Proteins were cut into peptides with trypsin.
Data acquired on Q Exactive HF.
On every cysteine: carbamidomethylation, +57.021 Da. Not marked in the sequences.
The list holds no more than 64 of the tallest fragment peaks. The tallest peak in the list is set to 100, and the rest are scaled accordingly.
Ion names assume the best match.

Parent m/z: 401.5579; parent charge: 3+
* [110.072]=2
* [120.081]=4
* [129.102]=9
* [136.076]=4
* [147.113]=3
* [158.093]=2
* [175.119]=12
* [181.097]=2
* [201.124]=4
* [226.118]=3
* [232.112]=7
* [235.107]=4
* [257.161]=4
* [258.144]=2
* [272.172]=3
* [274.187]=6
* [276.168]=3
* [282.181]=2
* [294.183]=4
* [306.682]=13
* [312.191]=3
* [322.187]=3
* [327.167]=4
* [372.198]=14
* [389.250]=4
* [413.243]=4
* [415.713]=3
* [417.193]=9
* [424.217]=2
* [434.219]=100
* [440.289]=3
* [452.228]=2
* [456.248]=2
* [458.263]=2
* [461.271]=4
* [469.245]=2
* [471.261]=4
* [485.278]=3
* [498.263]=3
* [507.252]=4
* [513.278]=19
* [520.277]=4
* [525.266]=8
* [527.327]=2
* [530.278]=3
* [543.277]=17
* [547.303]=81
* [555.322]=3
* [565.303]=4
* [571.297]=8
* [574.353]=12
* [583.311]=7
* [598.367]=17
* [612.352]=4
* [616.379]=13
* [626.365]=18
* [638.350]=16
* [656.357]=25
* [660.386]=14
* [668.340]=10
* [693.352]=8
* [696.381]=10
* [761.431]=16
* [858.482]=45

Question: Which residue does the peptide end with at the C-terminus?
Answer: R, that is, arginine.

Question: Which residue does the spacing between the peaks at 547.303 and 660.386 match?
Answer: The two peaks differ by 113.083; this matches leucine or isoleucine (L/I), residue mass 113.084.

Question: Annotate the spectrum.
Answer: 175.119: y(1) +R | 274.187: y(2) +V | 434.219: y(3) +C | 547.303: y(4) +I | 660.386: y(5) +L | 761.431: y(6) +T | 858.482: y(7) +P | 543.277: b(5) | 656.357: b(6) +L | 158.093: y(1)-NH3 | 257.161: y(2)-NH3 | 417.193: y(3)-NH3 | 530.278: y(4)-NH3 | 322.187: y(5)-NH3++ | 485.278: y(8)-NH3++ | 327.167: b(3)-H2O | 424.217: b(4)-H2O | 525.266: b(5)-H2O | 638.350: b(6)-H2O | 294.183: int(PTL-H2O) | 312.191: int(PTL) | 440.289: int(KPTL)

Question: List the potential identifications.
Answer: TDKPTLICVR - 99%
Looks chimeric with: LRGEGILSVQK/3 at m/z 400.58, with 147.113: y(1) | 461.271: y(4) | 513.278: b(5) | 574.353: y(5) | 626.365: b(6)